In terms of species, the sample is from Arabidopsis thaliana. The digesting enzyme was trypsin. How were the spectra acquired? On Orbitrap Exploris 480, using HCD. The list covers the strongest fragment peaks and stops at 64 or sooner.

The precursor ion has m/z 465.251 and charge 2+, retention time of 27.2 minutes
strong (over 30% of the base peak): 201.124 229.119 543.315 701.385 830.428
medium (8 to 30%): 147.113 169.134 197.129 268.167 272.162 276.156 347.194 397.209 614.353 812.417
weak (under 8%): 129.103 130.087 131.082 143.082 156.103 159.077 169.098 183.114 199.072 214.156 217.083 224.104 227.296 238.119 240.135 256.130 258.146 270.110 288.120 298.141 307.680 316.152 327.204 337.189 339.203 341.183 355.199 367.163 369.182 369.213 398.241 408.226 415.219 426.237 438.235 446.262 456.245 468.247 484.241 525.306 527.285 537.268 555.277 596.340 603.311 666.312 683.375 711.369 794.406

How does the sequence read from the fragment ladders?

Converting the precursor at m/z 465.251 (2+) to neutral mass gives 928.487 Da.

Series: y; read from: C-terminus; start: water plus a proton (19.018):
y1 147.113: +128.095 = K
y2 276.156: +129.043 = E
y3 347.194: +71.038 = A
y4 446.262: +99.068 = V
y5 543.315: +97.053 = P
y6 614.353: +71.038 = A
y7 701.385: +87.032 = S
y8 830.428: +129.043 = E
Taking the last y ion from MH+ leaves 99.07 = V

The b series is read from the N-terminus and starts from a proton (1.007):
b2 229.119: +228.112 = perhaps D + L/I, or E + V, or M + P (order unknown)
b3 316.152: +87.033 = S
b5 484.241: +168.089 = perhaps A + P (order unknown)

VESAPVAEK matches; calculated mass 928.487 Da.

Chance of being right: 99%
Annotation: {"147.113": "y1", "276.156": "y2", "347.194": "y3", "446.262": "y4", "543.315": "y5", "272.162": "y5^2", "614.353": "y6", "307.680": "y6^2", "701.385": "y7", "830.428": "y8", "229.119": "b2", "316.152": "b3", "484.241": "b5", "129.103": "y1-18", "130.087": "y1-17", "258.146": "y2-18", "525.306": "y5-18", "596.340": "y6-18", "683.375": "y7-18", "812.417": "y8-18", "298.141": "b3-18", "369.182": "b4-18", "201.124": "a2", "456.245": "p-18^2", "131.082": "SA-28 internal", "159.077": "SA internal", "169.098": "AP internal", "169.134": "PV-28 internal", "197.129": "PV internal", "199.072": "ES-18 internal", "217.083": "ES internal", "238.119": "SAP-18 internal", "256.130": "SAP internal", "268.167": "APV internal", "270.110": "ESA-18 internal", "288.120": "ESA internal", "339.203": "APVA internal", "355.199": "SAPV internal", "397.209": "PVAE internal"}